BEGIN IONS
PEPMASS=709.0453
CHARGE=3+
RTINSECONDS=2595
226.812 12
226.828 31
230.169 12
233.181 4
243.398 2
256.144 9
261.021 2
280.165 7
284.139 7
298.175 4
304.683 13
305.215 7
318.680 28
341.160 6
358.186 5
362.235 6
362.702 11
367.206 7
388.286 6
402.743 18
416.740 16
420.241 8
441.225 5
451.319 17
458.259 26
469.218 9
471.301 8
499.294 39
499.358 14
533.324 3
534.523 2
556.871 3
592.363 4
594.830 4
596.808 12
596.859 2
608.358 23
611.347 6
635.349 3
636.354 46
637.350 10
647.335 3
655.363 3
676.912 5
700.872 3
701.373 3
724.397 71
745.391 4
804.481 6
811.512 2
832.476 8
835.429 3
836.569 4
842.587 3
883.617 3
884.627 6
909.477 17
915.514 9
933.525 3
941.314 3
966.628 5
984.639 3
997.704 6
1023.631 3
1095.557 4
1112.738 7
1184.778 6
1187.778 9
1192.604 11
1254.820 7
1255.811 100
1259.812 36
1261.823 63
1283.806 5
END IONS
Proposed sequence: [TMTpro]-GHHPVTPWGQP[Oxidation]C[Carbamidomethyl]K[TMTpro] - 0.90
PTMs: a TMTpro tag on the N-terminus, oxidation on P11, carbamidomethylation on C12 and a TMTpro tag on K13; Formula: C83[13C]14H147N23[15N]4O24S; Calculated monoisotopic mass: 2124.1184 Da; Mass error: -2.0 ppm; Share of listed intensity explained: 49%; Species: Bdellovibrio bacteriovorus; Precursor neutral mass: 2124.114 Da; Order taken from the database: G9-Q10
Peak annotations: int PW-CO (256.144) | int PVT-H2O (280.165) | int PW (284.139) | int PVT (298.175) | whole tag (305.215) | b3²⁺ (318.680) | int PWG (341.160) | b1 (362.235) | y3²⁺ (362.702) | b4²⁺ (367.206) | b5²⁺ (416.740) | y1 (451.319) | b6-H2O²⁺ (458.259) | int PWGQ (469.218) | a2 (471.301) | b2 (499.294) | y7²⁺ (596.808) | a3 (608.358) | y2 (611.347) | b3 (636.354) | y8²⁺ (647.335) | b10²⁺ (701.373) | y3 (724.397) | y10²⁺ (745.391) | a5 (804.481) | b5 (832.476) | y4-NH3 (835.429) | y5 (909.477) | b6-H2O (915.514) | b6 (933.525) | y6 (1095.557) | y7 (1192.604)

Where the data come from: Protease: trypsin. Tandem mass spectra were obtained on Orbitrap Fusion Lumos.